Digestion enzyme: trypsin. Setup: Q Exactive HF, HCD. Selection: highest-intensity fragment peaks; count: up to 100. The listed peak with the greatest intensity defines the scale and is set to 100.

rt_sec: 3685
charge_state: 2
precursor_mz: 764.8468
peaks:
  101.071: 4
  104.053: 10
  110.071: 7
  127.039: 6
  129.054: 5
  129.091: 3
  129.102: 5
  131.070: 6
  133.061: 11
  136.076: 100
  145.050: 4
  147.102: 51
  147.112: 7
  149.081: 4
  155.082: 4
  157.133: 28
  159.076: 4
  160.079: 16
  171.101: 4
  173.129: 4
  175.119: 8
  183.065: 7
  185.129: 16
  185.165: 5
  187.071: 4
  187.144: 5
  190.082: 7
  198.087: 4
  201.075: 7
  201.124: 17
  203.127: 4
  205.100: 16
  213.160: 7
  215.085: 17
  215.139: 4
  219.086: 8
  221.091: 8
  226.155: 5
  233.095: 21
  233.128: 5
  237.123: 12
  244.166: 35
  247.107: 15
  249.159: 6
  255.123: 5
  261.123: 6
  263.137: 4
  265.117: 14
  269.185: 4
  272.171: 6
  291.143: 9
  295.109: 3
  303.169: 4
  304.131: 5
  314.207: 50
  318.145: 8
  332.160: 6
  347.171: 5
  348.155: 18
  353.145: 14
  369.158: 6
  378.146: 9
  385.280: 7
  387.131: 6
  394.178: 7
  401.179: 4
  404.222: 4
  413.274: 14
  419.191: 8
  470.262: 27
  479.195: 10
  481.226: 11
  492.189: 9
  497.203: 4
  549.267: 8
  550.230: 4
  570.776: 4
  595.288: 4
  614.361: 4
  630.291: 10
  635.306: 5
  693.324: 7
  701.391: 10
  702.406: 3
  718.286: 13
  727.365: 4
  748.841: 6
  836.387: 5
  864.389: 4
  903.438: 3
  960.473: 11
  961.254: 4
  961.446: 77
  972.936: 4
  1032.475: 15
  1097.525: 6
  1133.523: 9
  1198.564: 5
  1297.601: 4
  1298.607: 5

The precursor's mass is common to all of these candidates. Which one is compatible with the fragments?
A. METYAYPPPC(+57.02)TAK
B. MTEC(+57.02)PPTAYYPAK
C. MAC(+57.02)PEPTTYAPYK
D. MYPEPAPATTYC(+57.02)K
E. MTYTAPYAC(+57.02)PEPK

Choice E, MTYTAPYAC(+57.02)PEPK. b and y ions matched in the spectrum: 1 for A, 2 for B, 1 for C, 2 for D and 11 for E.

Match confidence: 99%
Fragment matches:
104.053: imm. M
129.102: y1-18
136.076: imm. Y
147.112: y1
205.100: a2
215.085: b2-18
226.155: y2-18
233.095: b2
244.166: y2
332.160: internal-APY
378.146: b3-18
387.131: internal-C(+57.02)PE
470.262: y4
479.195: b4-18
481.226: y8^2
492.189: internal-PYAC(+57.02)
497.203: b4
550.230: b5-18
630.291: y5
718.286: internal-PYAC(+57.02)PE
864.389: y7
961.446: y8
1032.475: y9
1133.523: y10